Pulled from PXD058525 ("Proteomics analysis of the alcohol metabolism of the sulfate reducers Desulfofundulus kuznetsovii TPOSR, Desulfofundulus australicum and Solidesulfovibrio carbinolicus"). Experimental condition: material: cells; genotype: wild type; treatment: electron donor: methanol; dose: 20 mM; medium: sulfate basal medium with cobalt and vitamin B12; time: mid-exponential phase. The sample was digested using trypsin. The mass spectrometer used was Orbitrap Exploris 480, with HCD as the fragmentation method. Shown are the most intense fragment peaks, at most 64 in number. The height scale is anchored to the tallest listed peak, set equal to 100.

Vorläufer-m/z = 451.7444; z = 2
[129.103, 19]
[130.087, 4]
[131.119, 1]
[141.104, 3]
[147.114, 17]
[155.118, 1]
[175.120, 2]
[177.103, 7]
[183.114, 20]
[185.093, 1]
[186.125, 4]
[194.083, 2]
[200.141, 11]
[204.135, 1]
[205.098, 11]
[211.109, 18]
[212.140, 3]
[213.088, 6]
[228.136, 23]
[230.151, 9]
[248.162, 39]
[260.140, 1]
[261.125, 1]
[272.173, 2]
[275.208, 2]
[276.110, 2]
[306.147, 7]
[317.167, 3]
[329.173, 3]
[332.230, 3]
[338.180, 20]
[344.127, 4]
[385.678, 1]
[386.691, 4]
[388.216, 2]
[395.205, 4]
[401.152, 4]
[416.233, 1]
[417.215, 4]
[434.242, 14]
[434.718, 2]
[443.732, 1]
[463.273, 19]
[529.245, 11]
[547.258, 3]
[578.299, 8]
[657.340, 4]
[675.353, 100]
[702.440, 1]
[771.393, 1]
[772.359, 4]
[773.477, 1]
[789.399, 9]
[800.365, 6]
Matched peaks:
m/z 147.114: y1
m/z 275.208: y2
m/z 332.230: y3
m/z 463.273: y4
m/z 578.299: y5
m/z 675.353: y6
m/z 338.180: y6(2+)
m/z 789.399: y7
m/z 395.205: y7(2+)
m/z 228.136: b2
m/z 129.103: y1-H2O
m/z 130.087: y1-NH3
m/z 657.340: y6-H2O
m/z 329.173: y6-H2O(2+)
m/z 771.393: y7-H2O
m/z 386.691: y7-NH3(2+)
m/z 211.109: b2-NH3
m/z 200.141: a2
m/z 185.093: int PD-CO
m/z 186.125: int GK
m/z 213.088: int PD
m/z 317.167: int MGK
m/z 344.127: int PDM
m/z 401.152: int PDMG
m/z 529.245: int PDMGK
Putative peptide: LNPDMGKK
Assignment confidence: almost certain
Molecular formula: C38H67N11O12S; Monoisotopic mass: 901.4691 Da; Bonds covered: 7 of 7; Measured neutral mass: 901.474 Da; Order not shown by the fragments: none